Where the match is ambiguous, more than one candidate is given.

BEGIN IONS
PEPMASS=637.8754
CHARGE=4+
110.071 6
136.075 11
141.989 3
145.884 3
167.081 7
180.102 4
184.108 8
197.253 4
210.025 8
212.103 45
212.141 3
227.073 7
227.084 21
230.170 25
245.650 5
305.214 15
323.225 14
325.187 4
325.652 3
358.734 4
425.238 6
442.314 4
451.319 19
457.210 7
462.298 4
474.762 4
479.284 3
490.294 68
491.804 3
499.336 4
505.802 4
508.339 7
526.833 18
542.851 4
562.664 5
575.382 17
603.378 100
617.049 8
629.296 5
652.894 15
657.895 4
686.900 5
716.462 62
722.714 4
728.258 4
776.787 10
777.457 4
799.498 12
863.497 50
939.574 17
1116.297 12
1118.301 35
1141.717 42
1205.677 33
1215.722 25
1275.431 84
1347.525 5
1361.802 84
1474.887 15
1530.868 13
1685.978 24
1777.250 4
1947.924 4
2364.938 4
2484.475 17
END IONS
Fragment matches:
- imm(Y), 136.08
- internal PN-CO, 184.11
- internal PN, 212.10
- intact tag, 305.21
- internal PNI, 325.19
- y2^2, 442.31
- y1, 451.32
- a2, 462.30
- b2, 490.29
- y3^2, 499.34
- y4^2, 542.85
- y10^3, 562.66
- a3, 575.38
- b3, 603.38
- y6^2, 652.89
- b4, 716.46
- b5-CH4SO, 799.50
- b5, 863.50
- y5, 1141.72
- y7, 1361.80
- y8, 1474.89
- y10, 1685.98
Best hit: [TMTpro]-GQILM[Oxidation]PNIGYGSNK[TMTpro]K[TMTpro]
Conf.: 0.99
Modifications: a TMTpro tag on the N-terminus, oxidation on M5, a TMTpro tag on K14 and a TMTpro tag on K15 | Elemental formula: C95[13C]21H193N23[15N]6O31S | Intensity explained: 57% | Bonds covered: 12 of 14 | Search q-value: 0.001 | Measured neutral mass: 2547.472 Da

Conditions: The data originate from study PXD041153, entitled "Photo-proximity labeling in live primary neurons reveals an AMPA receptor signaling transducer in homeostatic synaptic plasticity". Source species: Rattus norvegicus. Sample conditions: material: primary neurons. Enzyme: trypsin. MS used: Orbitrap Exploris 480. Peaks come from MaxQuant's processed lists, in which most multiply charged fragments are given as 1+.